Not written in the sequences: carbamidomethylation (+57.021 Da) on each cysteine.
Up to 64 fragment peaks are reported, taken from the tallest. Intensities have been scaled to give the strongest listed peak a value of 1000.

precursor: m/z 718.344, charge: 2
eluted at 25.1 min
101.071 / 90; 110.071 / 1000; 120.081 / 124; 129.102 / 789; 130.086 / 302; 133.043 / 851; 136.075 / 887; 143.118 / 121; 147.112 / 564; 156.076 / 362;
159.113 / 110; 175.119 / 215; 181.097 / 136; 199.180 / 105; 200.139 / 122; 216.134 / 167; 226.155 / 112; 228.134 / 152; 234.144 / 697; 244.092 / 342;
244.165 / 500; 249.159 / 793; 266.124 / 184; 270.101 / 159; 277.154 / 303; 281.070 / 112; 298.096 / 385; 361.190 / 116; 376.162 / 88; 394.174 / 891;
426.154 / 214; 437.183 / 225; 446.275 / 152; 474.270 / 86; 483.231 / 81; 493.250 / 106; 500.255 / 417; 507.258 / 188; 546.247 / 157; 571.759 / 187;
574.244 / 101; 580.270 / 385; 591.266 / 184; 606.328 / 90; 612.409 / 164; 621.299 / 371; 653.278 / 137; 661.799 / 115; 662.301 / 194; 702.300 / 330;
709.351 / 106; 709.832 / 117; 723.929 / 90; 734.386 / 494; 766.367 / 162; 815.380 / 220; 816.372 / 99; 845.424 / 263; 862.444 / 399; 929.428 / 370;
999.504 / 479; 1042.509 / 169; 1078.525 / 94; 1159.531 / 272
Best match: LYCHQLNICSK - very high, 99%
Mods: only the fixed ones
Calculated monoisotopic mass: 1434.6748 Da
Explained intensity: 78%
Neutral mass: 1434.673 Da
Assigned peaks:
110.071 → H immonium
394.174 → y3
136.075 → Y immonium
133.043 → C(cam) immonium
249.159 → a2
129.102 → y1-H2O
234.144 → y2
147.112 → y1
734.386 → y6
999.504 → y8
500.255 → y8++
862.444 → y7
298.096 → int CH
580.270 → y9++
621.299 → y5
929.428 → b7
702.300 → b5
277.154 → b2
130.086 → y1-NH3
1159.531 → y9
845.424 → y7-NH3
437.183 → b3
815.380 → b6
426.154 → int CHQ
507.258 → y4
571.759 → y9-NH3++
266.124 → int HQ
1042.509 → b8
216.134 → y2-H2O
270.101 → int CH-CO
546.247 → a4
228.134 → int LN
200.139 → int LN-CO
709.832 → prec-NH3++
661.799 → y10++
493.250 → int HQLN
574.244 → b4
101.071 → Q immonium
376.162 → y3-H2O

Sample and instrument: Sample: Homo sapiens. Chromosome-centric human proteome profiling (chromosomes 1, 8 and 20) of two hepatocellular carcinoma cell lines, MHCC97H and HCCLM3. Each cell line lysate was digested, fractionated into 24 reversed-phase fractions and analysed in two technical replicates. Sample details: run type: fraction series; strain: MHCC97H; material: cells; health: hepatocellular carcinoma; method: Q Exactive, data-dependent LC-MS/MS. The peptide ions were fragmented by HCD.